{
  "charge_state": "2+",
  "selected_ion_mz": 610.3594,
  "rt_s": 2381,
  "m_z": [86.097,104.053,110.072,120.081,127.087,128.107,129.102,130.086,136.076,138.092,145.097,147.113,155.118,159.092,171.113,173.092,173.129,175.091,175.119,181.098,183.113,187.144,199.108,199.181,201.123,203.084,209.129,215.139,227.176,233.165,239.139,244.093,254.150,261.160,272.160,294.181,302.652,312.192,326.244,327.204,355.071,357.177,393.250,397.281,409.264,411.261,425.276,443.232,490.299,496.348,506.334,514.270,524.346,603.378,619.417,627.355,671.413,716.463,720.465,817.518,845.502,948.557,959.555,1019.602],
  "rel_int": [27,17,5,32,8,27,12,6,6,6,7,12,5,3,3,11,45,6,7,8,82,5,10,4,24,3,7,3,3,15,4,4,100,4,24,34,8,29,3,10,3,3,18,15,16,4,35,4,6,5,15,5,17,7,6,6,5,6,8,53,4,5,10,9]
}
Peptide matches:
1) VTAMPTLIVFK [confident, 99%]
Chemical formula: C58H98N12O14S
Monoisotopic mass: 1218.7046 Da
Mass error: -0.3 ppm
Intensity explained: 78%
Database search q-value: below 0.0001
Source protein: Structural maintenance of chromosomes protein (A0A068Y8F2)
Position in protein: 1313-1323
Protein's organism: Echinococcus multilocularis
Order taken from the database: V1-T2
Fragment matches:
147.113	y1
294.181	y2
393.250	y3
506.334	y4
619.417	y5
720.465	y6
817.518	y7
409.264	y7^2
948.557	y8
1019.602	y9
201.123	b2
272.160	b3
129.102	y1-H2O
130.086	y1-NH3
183.113	b2-H2O
254.150	b3-H2O
173.129	a2
145.097	int(TA-CO)
171.113	int(PT-CO)
173.092	int(TA)
175.091	int(AM-CO)
181.098	int(PT-H2O)
187.144	int(TL-CO)
199.108	int(PT)
199.181	int(LI-CO)
203.084	int(AM)
215.139	int(TL)
227.176	int(LI)
312.192	int(PTL)
326.244	int(LIV)
425.276	int(PTLI)
443.232	int(MPTL)
524.346	int(PTLIV)
671.413	int(PTLIVF)
86.097	immonium L/I
104.053	immonium M
120.081	immonium F

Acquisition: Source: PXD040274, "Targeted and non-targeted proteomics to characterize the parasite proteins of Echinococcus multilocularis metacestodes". The sample was taken from Echinococcus multilocularis. The sample: material: metacestode vesicle tissue; method: nanoLC C18, Q Exactive, data-dependent label-free. Enzymatic digestion was performed using trypsin. The peptide ions were fragmented by HCD.